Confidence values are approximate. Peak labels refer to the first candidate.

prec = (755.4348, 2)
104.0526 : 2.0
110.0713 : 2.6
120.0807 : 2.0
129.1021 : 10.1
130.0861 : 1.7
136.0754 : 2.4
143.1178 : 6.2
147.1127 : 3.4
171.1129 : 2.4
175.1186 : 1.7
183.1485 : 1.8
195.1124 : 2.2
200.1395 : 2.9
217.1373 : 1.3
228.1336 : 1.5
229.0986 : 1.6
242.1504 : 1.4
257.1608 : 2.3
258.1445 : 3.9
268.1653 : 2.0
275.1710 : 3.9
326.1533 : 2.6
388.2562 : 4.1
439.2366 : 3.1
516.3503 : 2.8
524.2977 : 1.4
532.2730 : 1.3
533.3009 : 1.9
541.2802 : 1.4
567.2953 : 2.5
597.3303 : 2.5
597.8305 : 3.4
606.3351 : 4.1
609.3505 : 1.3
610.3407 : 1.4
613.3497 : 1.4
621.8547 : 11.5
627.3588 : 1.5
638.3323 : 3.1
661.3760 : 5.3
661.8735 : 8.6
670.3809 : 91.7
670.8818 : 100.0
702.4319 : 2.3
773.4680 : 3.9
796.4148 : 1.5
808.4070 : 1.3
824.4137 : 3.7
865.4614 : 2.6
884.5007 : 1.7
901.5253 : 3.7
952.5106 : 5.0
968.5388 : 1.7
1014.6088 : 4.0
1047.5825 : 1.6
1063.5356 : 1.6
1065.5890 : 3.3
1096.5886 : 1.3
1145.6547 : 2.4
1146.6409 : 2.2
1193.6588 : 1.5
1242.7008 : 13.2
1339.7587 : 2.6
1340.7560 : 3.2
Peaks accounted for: 104.0526 is immonium M, 129.1021 is y1-H2O, 130.0861 is y1-NH3, 143.1178 is a2, 147.1127 is y1, 171.1129 is b2, 195.1124 is PP internal, 229.0986 is PM internal, 242.1504 is LQ internal, 257.1608 is y2-H2O, 258.1445 is y2-NH3, 268.1653 is b3, 275.1710 is y2, 326.1533 is PPM internal, 388.2562 is y3, 439.2366 is LPPM internal, 516.3503 is y4, 541.2802 is PMLQA internal, 567.2953 is PPMLQ internal, 621.8547 is y10 2+, 638.3323 is PPMLQA internal, 661.8735 is y11-NH3 2+, 670.3809 is y11 2+, 670.8818 is y11 2+ isotope, 702.4319 is y5, 773.4680 is y6, 884.5007 is y7-NH3, 901.5253 is y7, 1014.6088 is y8, 1145.6547 is y9, 1242.7008 is y10, 1339.7587 is y11, 1340.7560 is y11 isotope
Leading candidate: GLPPMLQAWKLQK
Assignment confidence: 99%
Other candidates: n/a
Monoisotopic mass: 1508.8537 Da | Backbone bonds with an ion: 11 of 12 | From protein: MazG family protein (Amuc_0571, B2UPD1) | Residues: 148-160 | Residues the ladder does not order: G1-L2

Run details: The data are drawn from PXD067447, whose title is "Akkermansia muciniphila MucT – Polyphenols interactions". Sample origin: Akkermansia muciniphila ATCC BAA-835. Conditions of this sample: strain: MucT (ATCC BAA-835); material: cells; medium: basal medium; treatment: vehicle control; time: 21 h. Protease for the digest: trypsin. Peptides were fragmented with HCD and the spectra were recorded on Orbitrap Exploris 480.